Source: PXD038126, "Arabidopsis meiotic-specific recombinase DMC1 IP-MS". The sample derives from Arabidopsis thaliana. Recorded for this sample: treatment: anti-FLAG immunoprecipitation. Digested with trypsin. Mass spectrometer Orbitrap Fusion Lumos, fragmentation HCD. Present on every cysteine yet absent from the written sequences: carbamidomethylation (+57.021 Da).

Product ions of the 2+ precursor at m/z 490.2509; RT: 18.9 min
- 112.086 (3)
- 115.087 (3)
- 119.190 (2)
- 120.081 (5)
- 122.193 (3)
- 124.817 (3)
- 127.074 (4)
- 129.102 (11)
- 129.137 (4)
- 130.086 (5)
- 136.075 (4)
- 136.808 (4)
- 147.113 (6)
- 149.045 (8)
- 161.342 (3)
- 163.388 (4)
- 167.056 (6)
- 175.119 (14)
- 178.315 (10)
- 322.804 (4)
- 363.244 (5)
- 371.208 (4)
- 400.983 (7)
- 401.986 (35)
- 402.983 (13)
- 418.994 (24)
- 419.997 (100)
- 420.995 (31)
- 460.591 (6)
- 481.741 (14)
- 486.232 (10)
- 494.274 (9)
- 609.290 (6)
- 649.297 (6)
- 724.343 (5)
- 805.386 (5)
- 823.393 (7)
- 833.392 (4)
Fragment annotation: 175.119 is y1, 494.274 is y4, 823.393 is y7, 371.208 is b3, 486.232 is b4, 649.297 is b5, 805.386 is b7, 481.741 is prec-NH3 2+, 112.086 is imm(R-NH3), 136.075 is imm(Y)
Leading candidate: RVDDYVGR
Certainty: confident, 99%
Elemental formula: C41H66N14O14
Monoisotopic mass: 978.4883 Da
Precursor error: -1.1 ppm
Matched intensity: 19%
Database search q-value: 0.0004
Observed mass: 978.487 Da